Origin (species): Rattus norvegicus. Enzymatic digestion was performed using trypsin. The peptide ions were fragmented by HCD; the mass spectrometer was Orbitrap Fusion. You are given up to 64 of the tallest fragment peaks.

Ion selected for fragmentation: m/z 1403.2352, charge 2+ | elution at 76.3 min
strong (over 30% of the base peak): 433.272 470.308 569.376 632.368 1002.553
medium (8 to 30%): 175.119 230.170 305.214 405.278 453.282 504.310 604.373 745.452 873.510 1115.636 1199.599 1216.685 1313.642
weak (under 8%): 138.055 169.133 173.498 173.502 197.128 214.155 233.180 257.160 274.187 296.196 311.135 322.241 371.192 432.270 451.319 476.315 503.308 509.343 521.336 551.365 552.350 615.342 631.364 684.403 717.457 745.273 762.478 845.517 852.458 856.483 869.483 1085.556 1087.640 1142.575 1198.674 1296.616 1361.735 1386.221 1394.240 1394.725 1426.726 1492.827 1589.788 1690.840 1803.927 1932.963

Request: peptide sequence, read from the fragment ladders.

The precursor at m/z 1403.2352, charge 2+, has a neutral mass of 2804.456 Da.

y fragments, read from the C-terminus, starting with one water and one proton (19.018):
y1 175.119: +156.101 = R
y2 274.187: +99.068 = V
y4 470.308: +196.121 = possibly P + V (order not shown)
y5 569.376: +99.068 = V
y6 684.403: +115.027 = D
y8 869.483: +185.080 = possibly A + N, or G + Q (order not shown)
y10 1085.556: +216.073 = possibly D + T, or E + S (order not shown)
y11 1142.575: +57.019 = G
y12 1199.599: +57.024 = G
y13 1313.642: +114.043 = N
y14 1426.726: +113.084 = L/I
y15 1589.788: +163.062 = Y
y16 1690.840: +101.052 = T
y17 1803.927: +113.087 = L/I
y18 1932.963: +129.036 = E
Mass difference, last y ion to MH+: 872.50 = a gap, not read here

b series, N-terminal residue first, counted from a proton (1.007):
b1 433.272: +432.265 = Q with the terminal +304.21
b2 504.310: +71.038 = A
b3 632.368: +128.058 = Q
b4 745.452: +113.084 = L/I
b5 873.510: +128.058 = Q
b6 1002.553: +129.043 = E
b7 1115.636: +113.083 = L/I
b8 1216.685: +101.049 = T
b10 1492.827: +276.142 = possibly L/I + Y (order not shown)

Sequence with mass gaps: [TMTpro]-QAQLQELTYLNGG[216.073 Da][185.080 Da]DV[196.121 Da]VR. I and L are not distinguished.

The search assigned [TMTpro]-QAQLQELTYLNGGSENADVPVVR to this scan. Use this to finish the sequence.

SE weighs 216.075, for the gap of 216.073.
NA weighs 185.080, for the gap of 185.080.
PV weighs 196.121, for the gap of 196.121.
Total: 2804.463 Da calculated, 2804.456 Da from the precursor.

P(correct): 99%
Ion assignments: 169.133 -> int VP-CO, 175.119 -> y1, 197.128 -> int VP, 257.160 -> y2-NH3, 274.187 -> y2, 296.196 -> int VPV, 305.214 -> whole tag, 371.192 -> int LQE, 405.278 -> a1, 433.272 -> b1, 453.282 -> y4-NH3, 470.308 -> y4, 476.315 -> a2, 504.310 -> b2, 552.350 -> y5-NH3, 569.376 -> y5, 604.373 -> a3, 615.342 -> b3-NH3, 632.368 -> b3, 684.403 -> y6, 717.457 -> a4, 745.452 -> b4, 845.517 -> a5, 852.458 -> y8-NH3, 856.483 -> b5-NH3, 869.483 -> y8, 873.510 -> b5, 1002.553 -> b6, 1085.556 -> y10, 1087.640 -> a7, 1115.636 -> b7, 1142.575 -> y11, 1198.674 -> b8-H2O, 1199.599 -> y12, 1216.685 -> b8, 1296.616 -> y13-NH3, 1313.642 -> y13, 1361.735 -> b9-H2O, 1394.240 -> p-H2O^2+, 1394.725 -> p-NH3^2+, 1426.726 -> y14, 1492.827 -> b10, 1589.788 -> y15, 1690.840 -> y16, 1803.927 -> y17, 1932.963 -> y18